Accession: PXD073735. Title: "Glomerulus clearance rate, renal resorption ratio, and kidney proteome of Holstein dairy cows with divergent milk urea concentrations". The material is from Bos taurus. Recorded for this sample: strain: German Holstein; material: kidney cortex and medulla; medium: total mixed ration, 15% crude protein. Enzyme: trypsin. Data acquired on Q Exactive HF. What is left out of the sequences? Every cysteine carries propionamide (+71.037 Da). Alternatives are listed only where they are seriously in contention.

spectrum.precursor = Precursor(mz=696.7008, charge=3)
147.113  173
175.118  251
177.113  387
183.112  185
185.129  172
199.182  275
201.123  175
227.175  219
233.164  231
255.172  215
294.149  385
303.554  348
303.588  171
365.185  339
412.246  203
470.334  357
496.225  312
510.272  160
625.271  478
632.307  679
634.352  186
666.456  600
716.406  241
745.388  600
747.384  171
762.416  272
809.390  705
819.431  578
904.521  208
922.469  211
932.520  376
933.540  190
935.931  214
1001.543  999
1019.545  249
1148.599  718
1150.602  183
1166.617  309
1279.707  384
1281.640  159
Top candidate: [Formyl]-LLIEHQGISFLLAEMAM[Oxidation]K, probability 0.80
Neutral mass: 2087.081 Da
Matched peaks: b9-18 = 1001.54; b10-18 = 1148.60; y7 = 809.39; y6-64 = 632.31; b6-17 = 745.39; b7 = 819.43; y5 = 625.27; y2 = 294.15; b11 = 1279.71; b8 = 932.52; y3 = 365.19; y4 = 496.23; b10 = 1166.62; b6 = 762.42; b9 = 1019.55; a2 = 227.18; b2 = 255.17; y8 = 922.47; a8 = 904.52; b5 = 634.35; int IS-18 = 183.11; int IS = 201.12; y1 = 147.11; int LA = 185.13; b9^2 = 510.27